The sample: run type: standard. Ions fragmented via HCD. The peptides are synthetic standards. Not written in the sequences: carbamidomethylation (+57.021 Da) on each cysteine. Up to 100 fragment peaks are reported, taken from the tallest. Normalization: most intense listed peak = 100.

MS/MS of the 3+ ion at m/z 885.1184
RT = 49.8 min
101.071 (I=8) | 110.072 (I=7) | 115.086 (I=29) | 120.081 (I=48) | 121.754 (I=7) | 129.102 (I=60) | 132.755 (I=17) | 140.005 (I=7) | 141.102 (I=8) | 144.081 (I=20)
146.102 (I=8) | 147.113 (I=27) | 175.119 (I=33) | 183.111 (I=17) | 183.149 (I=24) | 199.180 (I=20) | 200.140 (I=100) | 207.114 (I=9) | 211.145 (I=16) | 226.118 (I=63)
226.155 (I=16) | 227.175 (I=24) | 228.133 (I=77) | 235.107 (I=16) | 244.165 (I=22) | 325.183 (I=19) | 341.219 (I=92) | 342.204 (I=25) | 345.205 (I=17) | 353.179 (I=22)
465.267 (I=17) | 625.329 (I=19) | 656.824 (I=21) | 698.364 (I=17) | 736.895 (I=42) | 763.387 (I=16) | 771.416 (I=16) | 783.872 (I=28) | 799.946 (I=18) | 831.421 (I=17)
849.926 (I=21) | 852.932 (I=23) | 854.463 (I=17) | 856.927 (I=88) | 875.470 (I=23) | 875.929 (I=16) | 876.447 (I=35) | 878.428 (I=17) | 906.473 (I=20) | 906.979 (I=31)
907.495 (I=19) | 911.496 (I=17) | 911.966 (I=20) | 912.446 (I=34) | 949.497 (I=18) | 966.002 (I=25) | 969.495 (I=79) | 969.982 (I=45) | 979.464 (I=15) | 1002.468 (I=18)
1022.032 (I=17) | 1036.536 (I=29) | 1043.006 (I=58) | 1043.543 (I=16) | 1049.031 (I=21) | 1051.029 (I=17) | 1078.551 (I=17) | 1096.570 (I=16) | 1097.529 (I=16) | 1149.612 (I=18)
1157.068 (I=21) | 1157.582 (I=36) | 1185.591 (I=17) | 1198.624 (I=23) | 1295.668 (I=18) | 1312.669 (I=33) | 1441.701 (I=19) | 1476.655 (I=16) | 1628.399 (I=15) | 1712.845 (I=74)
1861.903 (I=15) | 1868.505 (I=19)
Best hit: NLILDFPQPSTDYLSFRSHFQK 90%
Modifications: none; Formula: C123H181N31O35; Share of listed intensity explained: 42%; Cleavages seen: 10 of 21; Precursor neutral mass: 2652.333 Da
Interpreted peaks:
101.071: imm(Q)
110.072: imm(H)
120.081: imm(F)
129.102: y1-18
147.113: y1
200.140: a2
228.133: b2
341.219: b3
342.204: internal ILD
856.927: y14^2
912.446: y15-17^2
949.497: y7
969.495: y16^2
1036.536: y8
1043.006: y17^2
1149.612: y9
1157.068: y19^2
1295.668: y10-17
1312.669: y10
1712.845: y14